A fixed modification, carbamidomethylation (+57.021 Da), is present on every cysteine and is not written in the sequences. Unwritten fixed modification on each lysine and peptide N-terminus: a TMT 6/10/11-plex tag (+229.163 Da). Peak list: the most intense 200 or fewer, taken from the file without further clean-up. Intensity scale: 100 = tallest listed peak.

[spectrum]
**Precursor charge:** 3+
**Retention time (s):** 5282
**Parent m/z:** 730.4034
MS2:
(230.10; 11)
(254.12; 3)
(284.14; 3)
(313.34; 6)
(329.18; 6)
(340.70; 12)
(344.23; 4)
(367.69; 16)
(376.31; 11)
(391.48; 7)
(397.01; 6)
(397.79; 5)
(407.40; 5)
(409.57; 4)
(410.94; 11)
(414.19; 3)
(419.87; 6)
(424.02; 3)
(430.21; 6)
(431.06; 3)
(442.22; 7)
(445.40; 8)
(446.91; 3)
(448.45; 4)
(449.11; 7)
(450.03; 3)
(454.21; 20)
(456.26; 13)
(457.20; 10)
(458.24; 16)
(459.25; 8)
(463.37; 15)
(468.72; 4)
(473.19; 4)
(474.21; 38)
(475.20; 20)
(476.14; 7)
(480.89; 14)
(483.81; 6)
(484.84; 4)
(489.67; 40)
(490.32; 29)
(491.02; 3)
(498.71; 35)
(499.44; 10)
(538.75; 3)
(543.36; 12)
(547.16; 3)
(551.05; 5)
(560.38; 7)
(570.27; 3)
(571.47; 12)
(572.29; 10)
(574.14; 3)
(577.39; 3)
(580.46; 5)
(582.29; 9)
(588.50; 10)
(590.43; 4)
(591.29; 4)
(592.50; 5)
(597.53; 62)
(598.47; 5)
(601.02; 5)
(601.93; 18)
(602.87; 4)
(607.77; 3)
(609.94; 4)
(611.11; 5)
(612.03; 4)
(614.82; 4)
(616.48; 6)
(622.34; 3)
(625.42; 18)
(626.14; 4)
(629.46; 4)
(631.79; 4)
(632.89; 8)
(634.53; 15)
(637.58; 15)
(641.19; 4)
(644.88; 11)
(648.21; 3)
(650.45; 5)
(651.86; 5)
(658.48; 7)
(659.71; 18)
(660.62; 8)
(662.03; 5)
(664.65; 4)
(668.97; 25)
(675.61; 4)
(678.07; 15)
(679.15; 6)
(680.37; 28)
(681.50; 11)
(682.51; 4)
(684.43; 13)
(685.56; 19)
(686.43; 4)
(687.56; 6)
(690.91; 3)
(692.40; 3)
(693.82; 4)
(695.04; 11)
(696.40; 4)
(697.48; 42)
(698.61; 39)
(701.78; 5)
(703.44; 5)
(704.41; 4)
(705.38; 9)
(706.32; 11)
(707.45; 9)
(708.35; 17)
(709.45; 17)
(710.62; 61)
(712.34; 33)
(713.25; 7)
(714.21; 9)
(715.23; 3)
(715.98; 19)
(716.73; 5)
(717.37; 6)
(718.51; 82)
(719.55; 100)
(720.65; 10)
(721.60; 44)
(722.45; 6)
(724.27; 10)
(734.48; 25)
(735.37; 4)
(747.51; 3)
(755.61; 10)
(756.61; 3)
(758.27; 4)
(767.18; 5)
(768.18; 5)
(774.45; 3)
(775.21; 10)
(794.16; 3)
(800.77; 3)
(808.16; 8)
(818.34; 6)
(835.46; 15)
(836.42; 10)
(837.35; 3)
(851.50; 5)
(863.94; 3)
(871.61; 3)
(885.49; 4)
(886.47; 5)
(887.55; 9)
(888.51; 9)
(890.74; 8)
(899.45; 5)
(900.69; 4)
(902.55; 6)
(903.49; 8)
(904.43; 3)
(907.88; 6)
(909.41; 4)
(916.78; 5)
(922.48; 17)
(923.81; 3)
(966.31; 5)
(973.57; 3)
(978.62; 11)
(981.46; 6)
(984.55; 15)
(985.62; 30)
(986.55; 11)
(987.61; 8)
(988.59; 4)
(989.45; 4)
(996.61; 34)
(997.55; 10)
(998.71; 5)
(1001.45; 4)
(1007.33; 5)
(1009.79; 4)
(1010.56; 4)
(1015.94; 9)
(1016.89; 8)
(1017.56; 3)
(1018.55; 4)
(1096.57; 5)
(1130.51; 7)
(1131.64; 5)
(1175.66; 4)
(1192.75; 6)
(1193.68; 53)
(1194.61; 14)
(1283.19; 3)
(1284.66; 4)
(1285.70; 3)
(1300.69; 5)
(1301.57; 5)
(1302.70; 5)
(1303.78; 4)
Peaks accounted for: y(1) +K at 376.31, y(2) +N at 490.32, y(4) +PF at 734.48, y(5) +T at 835.46, y(6) +S at 922.48, y(8) +SS at 1096.57, y(9) +P at 1193.68, y(9)^2 at 597.53, y(13)^2 at 755.61, b(3) +TVL at 543.36, b(4) +H at 680.37, b(7)^2 +TGS at 463.37, b(8) +A at 996.61, b(8)^2 at 498.71, b(11)^2 +PSS at 634.53, b(12)^2 +S at 678.07, b(8)-18 at 978.62, b(11)-18^2 at 625.42, b(12)-18^2 at 668.97, b(13)-18^2 at 719.55, b(4) M+1 at 681.50, y(4) M+1 at 735.37, y(5) M+1 at 836.42, b(8) M+1 at 997.55, y(9) M+1 at 1194.61
Leading candidate: TVLHTGSAPSSSTPFNK - secure, 99%
Elemental formula: C91[13C]8H159N23[15N]2O30; Calculated mass: 2188.1894 Da; Share of listed intensity explained: 28%; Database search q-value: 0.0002; Species: Homo sapiens; Precursor neutral mass: 2188.188 Da; Stretches of unproven order: T1-L3, T5-S7, P14-F15

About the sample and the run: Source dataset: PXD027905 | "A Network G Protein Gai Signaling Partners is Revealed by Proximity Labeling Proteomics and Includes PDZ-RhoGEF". Taxonomy: Homo sapiens. The enzyme used for digestion was trypsin. Tandem mass spectra were obtained on Orbitrap Fusion by means of CID fragmentation. Fragment m/z values are accurate only to about 0.5.